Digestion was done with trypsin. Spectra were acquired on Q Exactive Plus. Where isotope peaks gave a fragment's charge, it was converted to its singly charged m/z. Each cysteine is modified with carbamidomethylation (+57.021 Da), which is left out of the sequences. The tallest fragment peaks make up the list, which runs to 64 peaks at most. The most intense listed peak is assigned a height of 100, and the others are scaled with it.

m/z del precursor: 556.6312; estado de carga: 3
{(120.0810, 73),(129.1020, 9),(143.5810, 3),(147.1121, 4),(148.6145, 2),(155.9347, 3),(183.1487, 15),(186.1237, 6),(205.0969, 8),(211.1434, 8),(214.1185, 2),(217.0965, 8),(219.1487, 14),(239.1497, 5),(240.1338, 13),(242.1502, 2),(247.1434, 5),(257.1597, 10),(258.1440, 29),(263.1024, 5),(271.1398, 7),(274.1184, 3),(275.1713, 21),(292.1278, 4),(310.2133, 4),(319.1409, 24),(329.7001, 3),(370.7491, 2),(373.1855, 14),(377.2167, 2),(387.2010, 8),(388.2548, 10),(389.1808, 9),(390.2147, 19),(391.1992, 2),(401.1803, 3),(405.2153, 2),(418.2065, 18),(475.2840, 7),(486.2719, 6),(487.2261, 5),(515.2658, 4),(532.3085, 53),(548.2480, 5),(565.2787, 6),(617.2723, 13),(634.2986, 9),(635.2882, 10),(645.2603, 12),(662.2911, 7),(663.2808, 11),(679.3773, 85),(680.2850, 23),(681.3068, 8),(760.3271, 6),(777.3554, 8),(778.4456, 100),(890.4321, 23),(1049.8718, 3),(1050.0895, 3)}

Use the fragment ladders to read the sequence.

Precursor m/z 556.6312 at 3+ works out to 1666.872 Da neutral mass.

y ladder, starting at 19.018 for water plus a proton, read from the C-terminus:
y1 147.1121: +128.0943 = K
y2 275.1713: +128.0592 = Q
y3 388.2548: +113.0835 = L/I
y4 475.2840: +87.0292 = S
y5 532.3085: +57.0245 = G
y6 679.3773: +147.0688 = F
y7 778.4456: +99.0683 = V
Gap from the last y ion to MH+: 889.43 = an unassigned stretch

b ladder, read from the N-terminal end, beginning with a proton (1.007):
b2 205.0969: +204.0896 = a gap consistent with F + G
b3 319.1409: +114.0440 = N
b4 418.2065: +99.0656 = V
b5 565.2787: +147.0722 = F
b7 777.3554: +212.0767 = a gap consistent with D + P
b8 890.4321: +113.0767 = L/I

Together the steps give <gap 204.0896>NVF<gap 212.0767>LVFGSLQK, with each open stretch written as its mass. Leu and Ile weigh the same, so both are written L.

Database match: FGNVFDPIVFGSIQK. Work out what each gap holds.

Gap 204.0896 -> FG (204.090)
Gap 212.0767 -> DP (212.080)
Whole peptide: calculated 1666.872 Da, measured 1666.872.

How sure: almost certain
Interpreted peaks: {"y1": 147.1121, "y2": 275.1713, "y3": 388.2548, "y4": 475.2840, "y5": 532.3085, "y6": 679.3773, "y7": 778.4456, "b2": 205.0969, "b3": 319.1409, "b4": 418.2065, "b5": 565.2787, "b7": 777.3554, "b8": 890.4321, "y1-18": 129.1020, "y2-18": 257.1597, "y2-17": 258.1440, "b4-17": 401.1803, "b5-17": 548.2480, "b6-18": 662.2911, "b6-17": 663.2808, "b7-17": 760.3271, "a4": 390.2147, "internal PI-28": 183.1487, "internal NV-28": 186.1237, "internal PI": 211.1434, "internal NV": 214.1185, "internal VF-28": 219.1487, "internal IQ": 242.1502, "internal VF": 247.1434, "internal FD": 263.1024, "internal GNV": 271.1398, "internal FGS-18": 274.1184, "internal FGS": 292.1278, "internal PIV": 310.2133, "internal VFGS": 391.1992, "internal FGSI": 405.2153, "immonium F": 120.0810}